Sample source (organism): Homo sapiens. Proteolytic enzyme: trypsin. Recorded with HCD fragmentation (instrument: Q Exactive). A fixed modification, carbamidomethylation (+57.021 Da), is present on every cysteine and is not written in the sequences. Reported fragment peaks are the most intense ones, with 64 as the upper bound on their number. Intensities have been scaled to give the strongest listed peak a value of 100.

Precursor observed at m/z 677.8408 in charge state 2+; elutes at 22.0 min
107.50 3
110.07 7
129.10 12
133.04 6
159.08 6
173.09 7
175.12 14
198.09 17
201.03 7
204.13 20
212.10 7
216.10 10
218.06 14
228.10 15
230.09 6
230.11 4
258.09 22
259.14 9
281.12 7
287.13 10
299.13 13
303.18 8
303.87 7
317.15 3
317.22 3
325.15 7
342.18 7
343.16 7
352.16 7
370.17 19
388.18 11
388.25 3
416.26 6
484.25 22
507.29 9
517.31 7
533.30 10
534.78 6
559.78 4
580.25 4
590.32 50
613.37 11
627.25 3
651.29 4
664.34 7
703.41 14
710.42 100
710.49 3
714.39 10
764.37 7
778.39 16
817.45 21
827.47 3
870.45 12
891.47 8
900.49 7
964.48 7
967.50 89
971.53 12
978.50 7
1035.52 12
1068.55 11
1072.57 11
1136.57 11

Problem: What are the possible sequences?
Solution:
#1 ASGATPCPPQAIGK	99%

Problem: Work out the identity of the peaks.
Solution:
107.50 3 ?
110.07 7 ?
129.10 12 y1-H2O
133.04 6 imm C(cam)
159.08 6 b2
173.09 7 internal AT
175.12 14 ?
198.09 17 b3-H2O
201.03 7 ?
204.13 20 y2
212.10 7 internal GAT-H2O
216.10 10 b3
218.06 14 ?
228.10 15 ?
230.09 6 internal PC-CO
230.11 4 internal GAT
258.09 22 internal PC
259.14 9 a4
281.12 7 ?
287.13 10 b4
299.13 13 ?
303.18 8 ?
303.87 7 ?
317.15 3 internal SGAT
317.22 3 y3
325.15 7 ?
342.18 7 ?
343.16 7 ?
352.16 7 ?
370.17 19 b5-H2O
388.18 11 b5
388.25 3 y4
416.26 6 ?
484.25 22 y9++
507.29 9 internal PPQAI
517.31 7 ?
533.30 10 ?
534.78 6 y10++
559.78 4 ?
580.25 4 internal PCPPQ
590.32 50 ?
613.37 11 y6
627.25 3 b7-H2O
651.29 4 internal PCPPQA
664.34 7 ?
703.41 14 ?
710.42 100 y7
710.49 3 ?
714.39 10 ?
764.37 7 ?
778.39 16 ?
817.45 21 ?
827.47 3 ?
870.45 12 y8
891.47 8 ?
900.49 7 ?
964.48 7 ?
967.50 89 y9
971.53 12 ?
978.50 7 ?
1035.52 12 ?
1068.55 11 y10
1072.57 11 ?
1136.57 11 ?
Probably co-isolated: GCTGSLNM(ox)TLQR, charge 2, m/z 677.32; its peaks: y1 175.12, b2 218.06, y2 303.18, y3 416.26, y4 517.31, y5 664.34, y6 778.39, y7 891.47, y8 978.50, y9 1035.52, y10 1136.57